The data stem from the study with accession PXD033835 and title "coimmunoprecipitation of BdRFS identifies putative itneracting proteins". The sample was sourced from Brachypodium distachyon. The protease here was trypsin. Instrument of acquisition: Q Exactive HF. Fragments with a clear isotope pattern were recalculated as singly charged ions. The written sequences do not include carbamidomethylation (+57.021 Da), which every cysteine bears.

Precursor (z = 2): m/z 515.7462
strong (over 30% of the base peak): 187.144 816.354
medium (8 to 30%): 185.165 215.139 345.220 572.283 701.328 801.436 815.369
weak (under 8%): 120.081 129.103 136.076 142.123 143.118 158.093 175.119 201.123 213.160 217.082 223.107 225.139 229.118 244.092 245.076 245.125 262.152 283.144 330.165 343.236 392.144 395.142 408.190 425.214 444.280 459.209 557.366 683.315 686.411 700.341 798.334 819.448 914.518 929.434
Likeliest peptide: TLDQ(+0.98)FYSR [high]
Mods: deamidation on Q4
Formula: C46H67N11O16
Precursor mass error: +1.1 ppm
Residues the ladder does not order: none
Marked peaks: 120.08 -> immonium F, 136.08 -> immonium Y, 158.09 -> y1-17, 175.12 -> y1, 187.14 -> a2, 201.12 -> int(LD-28), 215.14 -> b2, 217.08 -> int(DQ(+0.98)-28), 229.12 -> int(LD), 245.08 -> int(DQ(+0.98)), 245.13 -> y2-17, 262.15 -> y2, 330.17 -> b3, 392.14 -> int(DQ(+0.98)F), 408.19 -> y3-17, 425.21 -> y3, 459.21 -> b4, 572.28 -> y4, 683.32 -> y5-18, 701.33 -> y5, 798.33 -> y6-18, 816.35 -> y6, 929.43 -> y7